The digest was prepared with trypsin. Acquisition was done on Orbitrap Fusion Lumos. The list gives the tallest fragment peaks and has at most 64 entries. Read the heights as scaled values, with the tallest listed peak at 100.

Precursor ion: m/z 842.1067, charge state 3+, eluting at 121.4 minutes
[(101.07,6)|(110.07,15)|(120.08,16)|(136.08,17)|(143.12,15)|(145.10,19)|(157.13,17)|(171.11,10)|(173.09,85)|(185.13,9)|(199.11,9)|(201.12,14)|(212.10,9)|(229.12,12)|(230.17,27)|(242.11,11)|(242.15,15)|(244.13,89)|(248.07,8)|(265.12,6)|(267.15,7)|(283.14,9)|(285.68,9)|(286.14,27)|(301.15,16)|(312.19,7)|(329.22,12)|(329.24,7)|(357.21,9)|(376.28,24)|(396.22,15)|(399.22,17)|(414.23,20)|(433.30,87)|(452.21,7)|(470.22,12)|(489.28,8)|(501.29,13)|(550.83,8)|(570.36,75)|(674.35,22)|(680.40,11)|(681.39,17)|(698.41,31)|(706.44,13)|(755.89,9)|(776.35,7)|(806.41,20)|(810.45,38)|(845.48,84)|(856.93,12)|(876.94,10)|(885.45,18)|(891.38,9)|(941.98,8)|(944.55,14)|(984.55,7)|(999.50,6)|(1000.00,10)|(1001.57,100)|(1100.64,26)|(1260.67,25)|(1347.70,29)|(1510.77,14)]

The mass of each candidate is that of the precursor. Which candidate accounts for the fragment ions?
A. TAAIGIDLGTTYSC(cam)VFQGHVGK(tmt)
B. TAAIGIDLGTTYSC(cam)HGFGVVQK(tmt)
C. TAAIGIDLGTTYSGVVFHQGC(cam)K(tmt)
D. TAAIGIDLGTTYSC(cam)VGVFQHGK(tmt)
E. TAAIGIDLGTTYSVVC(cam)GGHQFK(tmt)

D fits best.

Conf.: firm
Interpreted peaks:
101.07 imm Q
110.07 imm H
120.08 imm F
136.08 imm Y
143.12 int. IG-CO
145.10 a2
157.13 int. AI-CO
171.11 int. IG
173.09 b2
185.13 int. AI
201.12 int. ID-CO
229.12 int. ID
230.17 tag ion
242.15 int. AIG
244.13 b3
248.07 int. SC(cam)
265.12 int. TY
285.68 y3++
286.14 int. GID
329.22 a4
357.21 b4
376.28 y1
396.22 b5-H2O
399.22 int. IGID
414.23 b5
433.30 y2
501.29 y7++
550.83 y8++
570.36 y3
674.35 y10++
680.40 y4-H2O
681.39 y4-NH3
698.41 y4
755.89 y11++
806.41 y12++
845.48 y5
856.93 y13++
885.45 y14++
941.98 y15++
944.55 y6
984.55 y7-NH3
999.50 y16++
1000.00 y16++ 13C
1001.57 y7
1100.64 y8
1260.67 y9
1347.70 y10
1510.77 y11